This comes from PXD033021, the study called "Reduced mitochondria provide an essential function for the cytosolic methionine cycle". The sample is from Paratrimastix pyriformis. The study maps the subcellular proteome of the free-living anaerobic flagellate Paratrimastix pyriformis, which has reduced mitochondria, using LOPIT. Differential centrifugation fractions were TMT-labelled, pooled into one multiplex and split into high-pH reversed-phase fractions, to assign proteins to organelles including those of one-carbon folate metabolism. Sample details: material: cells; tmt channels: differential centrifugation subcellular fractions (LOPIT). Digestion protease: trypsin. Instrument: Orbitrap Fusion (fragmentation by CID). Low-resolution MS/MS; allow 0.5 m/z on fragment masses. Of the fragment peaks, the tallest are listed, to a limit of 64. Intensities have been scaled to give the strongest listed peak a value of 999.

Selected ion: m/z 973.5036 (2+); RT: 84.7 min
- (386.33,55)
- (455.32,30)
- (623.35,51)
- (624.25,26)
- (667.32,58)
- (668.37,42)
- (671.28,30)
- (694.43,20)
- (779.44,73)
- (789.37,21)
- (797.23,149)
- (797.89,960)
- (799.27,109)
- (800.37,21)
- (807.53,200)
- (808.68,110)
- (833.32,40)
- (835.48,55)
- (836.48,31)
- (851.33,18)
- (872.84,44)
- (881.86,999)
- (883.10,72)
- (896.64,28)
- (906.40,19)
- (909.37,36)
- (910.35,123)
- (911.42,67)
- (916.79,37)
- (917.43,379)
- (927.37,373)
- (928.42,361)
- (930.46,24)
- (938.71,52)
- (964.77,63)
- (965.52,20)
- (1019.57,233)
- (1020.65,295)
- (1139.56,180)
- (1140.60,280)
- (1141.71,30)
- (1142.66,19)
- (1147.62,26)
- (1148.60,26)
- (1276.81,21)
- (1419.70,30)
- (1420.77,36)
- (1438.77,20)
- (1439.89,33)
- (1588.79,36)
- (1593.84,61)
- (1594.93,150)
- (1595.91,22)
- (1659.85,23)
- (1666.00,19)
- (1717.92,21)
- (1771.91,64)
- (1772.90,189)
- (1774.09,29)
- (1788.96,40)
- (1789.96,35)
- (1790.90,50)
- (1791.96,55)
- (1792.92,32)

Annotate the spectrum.
671.28: y5; 779.44: a6; 797.89: y12^2; 799.27: y7; 800.37: y7 M+1; 807.53: b6; 808.68: b6 M+1; 881.86: y14^2; 909.37: y8-H2O; 910.35: y8-NH3; 911.42: y8-NH3 M+1; 917.43: y15^2; 927.37: y8; 1019.57: b8; 1139.56: y10; 1147.62: b9; 1420.77: b12-H2O; 1438.77: b12; 1593.84: y12; 1771.91: b15

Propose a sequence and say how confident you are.
(+42.01)-AAPAPK(+229.16)PDQGAYFADR (99%)

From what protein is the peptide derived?
Adaptor protein complex 4 (AP-4) (PAPYR_6180, A0ABQ8UIF9), residues 2 to 17.

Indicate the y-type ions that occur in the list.
y5, y7, y8, y10, y12, y14 and y15.